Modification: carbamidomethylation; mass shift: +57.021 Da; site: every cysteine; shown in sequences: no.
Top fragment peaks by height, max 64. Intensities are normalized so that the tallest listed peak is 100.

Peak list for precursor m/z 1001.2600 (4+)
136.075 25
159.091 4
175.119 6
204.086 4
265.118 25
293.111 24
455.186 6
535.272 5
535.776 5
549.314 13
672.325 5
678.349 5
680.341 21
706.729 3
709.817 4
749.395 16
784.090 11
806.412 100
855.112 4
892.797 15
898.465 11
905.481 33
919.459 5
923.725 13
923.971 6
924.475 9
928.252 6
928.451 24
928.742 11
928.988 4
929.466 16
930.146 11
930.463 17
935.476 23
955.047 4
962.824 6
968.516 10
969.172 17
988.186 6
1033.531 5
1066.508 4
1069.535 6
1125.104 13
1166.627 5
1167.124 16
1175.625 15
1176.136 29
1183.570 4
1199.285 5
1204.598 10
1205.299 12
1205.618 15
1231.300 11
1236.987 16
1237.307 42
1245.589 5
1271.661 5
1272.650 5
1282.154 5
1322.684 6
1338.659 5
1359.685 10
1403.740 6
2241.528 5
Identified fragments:
- immonium Y, 136.08
- immonium W, 159.09
- y1, 175.12
- a2, 265.12
- b2, 293.11
- int PDNQ, 455.19
- y4, 549.31
- y5, 678.35
- y12(2+), 680.34
- y6, 749.40
- y7, 806.41
- y8, 905.48
- y9, 1033.53
- y33(3+), 1236.99
- y21(2+), 1245.59
- y12, 1359.69
Likeliest peptide: YEPPLGDIKVSKLAGQLRMEWETPDNQVGAEVQFR with an M+1 precursor
Certainty: fairly high
Also possible: YEPPLGDIKVSKLAGQ[Deamidated]LRMEWETPDNQVGAEVQFR - very low
Calculated monoisotopic mass: 4000.0153 Da
Share of listed intensity explained: 39%
Bond coverage: 10 of 34
From protein: Interleukin-12 receptor subunit beta-1 (IL12RB1, P42701)
Position in protein: 139-173
Protein's organism: Homo sapiens

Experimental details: The sample under study is from Homo sapiens. Digested with trypsin. Fragmented by HCD.